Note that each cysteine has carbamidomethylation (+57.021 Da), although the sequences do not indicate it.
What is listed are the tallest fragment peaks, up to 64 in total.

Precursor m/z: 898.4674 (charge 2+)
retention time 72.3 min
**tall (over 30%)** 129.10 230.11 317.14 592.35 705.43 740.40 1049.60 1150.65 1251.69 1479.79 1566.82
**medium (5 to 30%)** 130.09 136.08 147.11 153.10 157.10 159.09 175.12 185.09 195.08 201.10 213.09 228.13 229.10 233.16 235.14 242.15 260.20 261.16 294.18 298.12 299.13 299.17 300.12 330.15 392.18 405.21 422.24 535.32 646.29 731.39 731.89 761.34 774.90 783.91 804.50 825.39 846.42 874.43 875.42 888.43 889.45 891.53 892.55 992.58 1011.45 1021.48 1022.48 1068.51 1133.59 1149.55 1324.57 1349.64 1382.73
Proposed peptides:
- TQSPMTTGTSVIGLQFK [0.99]
Mods: none | Precursor mass error: +0.9 ppm | Backbone bonds with an ion: 15 of 16 | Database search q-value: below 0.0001 | Protein: Proteasome subunit beta (100116961, A0A7M7G353) | Location: 43-59 | Measured neutral mass: 1794.920 Da | Order taken from the database: T1-Q2
Labelled peaks: 129.10 -> y1-18, 130.09 -> y1-17, 147.11 -> y1, 157.10 -> internal SP-28, 185.09 -> internal SP, 201.10 -> internal PM-28, 213.09 -> b2-17, 229.10 -> internal PM, 230.11 -> b2, 242.15 -> internal LQ, 294.18 -> y2, 299.13 -> b3-18, 299.17 -> internal GLQ, 300.12 -> b3-17, 317.14 -> b3, 330.15 -> internal PMT, 405.21 -> y3-17, 422.24 -> y3, 535.32 -> y4, 592.35 -> y5, 646.29 -> b6, 705.43 -> y6, 731.39 -> y14-18(2+), 731.89 -> y14-17(2+), 740.40 -> y14(2+), 774.90 -> y15-18(2+), 783.91 -> y15(2+), 804.50 -> y7, 889.45 -> parent-18(2+), 891.53 -> y8, 992.58 -> y9, 1049.60 -> y10, 1150.65 -> y11, 1251.69 -> y12, 1382.73 -> y13, 1479.79 -> y14, 1566.82 -> y15

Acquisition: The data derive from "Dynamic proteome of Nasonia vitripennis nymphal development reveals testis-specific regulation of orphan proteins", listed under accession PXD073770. Biological source: Nasonia vitripennis. The proteins had been digested by trypsin. Mass spectrometer used: Q Exactive HF.